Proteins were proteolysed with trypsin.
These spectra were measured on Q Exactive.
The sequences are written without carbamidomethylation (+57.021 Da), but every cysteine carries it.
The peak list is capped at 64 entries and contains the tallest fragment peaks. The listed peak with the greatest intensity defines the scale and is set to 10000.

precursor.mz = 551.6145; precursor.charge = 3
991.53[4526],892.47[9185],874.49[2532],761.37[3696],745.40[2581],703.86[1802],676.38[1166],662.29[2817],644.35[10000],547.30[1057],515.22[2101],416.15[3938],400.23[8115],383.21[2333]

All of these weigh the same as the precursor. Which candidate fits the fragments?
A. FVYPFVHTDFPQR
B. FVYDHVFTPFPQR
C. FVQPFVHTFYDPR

B: FVYDHVFTPFPQR. Series b and y, matched ions: 3 for A, 9 for B and 1 for C.

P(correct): 99%
What each peak is: 383.21: y3-NH3, 400.23: y3, 515.22: int VYDH, 547.30: y4, 644.35: y5, 662.29: b5, 703.86: y11²⁺, 745.40: y6, 761.37: b6, 892.47: y7, 991.53: y8